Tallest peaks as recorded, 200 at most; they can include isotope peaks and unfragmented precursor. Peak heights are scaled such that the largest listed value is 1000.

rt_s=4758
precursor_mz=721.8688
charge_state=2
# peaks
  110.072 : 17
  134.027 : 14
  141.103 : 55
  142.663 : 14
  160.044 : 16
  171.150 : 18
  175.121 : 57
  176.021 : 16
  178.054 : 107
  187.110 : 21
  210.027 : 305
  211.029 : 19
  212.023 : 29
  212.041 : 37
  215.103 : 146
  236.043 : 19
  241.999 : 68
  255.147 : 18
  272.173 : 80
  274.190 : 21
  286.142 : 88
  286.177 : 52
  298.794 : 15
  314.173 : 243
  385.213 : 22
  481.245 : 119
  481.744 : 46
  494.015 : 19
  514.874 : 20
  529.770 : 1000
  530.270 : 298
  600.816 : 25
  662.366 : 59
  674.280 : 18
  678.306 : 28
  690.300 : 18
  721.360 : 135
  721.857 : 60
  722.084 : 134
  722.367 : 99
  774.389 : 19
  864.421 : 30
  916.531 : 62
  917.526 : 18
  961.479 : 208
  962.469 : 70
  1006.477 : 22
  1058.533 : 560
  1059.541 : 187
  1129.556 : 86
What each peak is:
- 175.121: y1
- 272.173: y2
- 662.366: y5
- 864.421: y7
- 961.479: y8
- 481.245: y8²⁺
- 1058.533: y9
- 529.770: y9²⁺
- 1129.556: y10
- 215.103: b2
- 314.173: b3
- 385.213: b4
- 255.147: y2-NH3
- 187.110: a2
- 286.177: a3
- 286.142: int. DVA
- 674.280: int. PPSDNY
- 481.744: y8²⁺ M+1
- 530.270: y9²⁺ M+1
- 1059.541: y9 M+1
Peptide: VDVAPPSDNYIPR (confidence 0.99)
Modifications: none
Molecular formula: C64H99N17O21
Mass error: +2.0 ppm
Share of listed intensity explained: 69%
Cleavages seen: 8 of 12
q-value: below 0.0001
Order not shown by the fragments: V1-D2, S7-D8, N9-I11

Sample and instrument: Peptides were produced with trypsin as the protease. These spectra were measured on Q Exactive.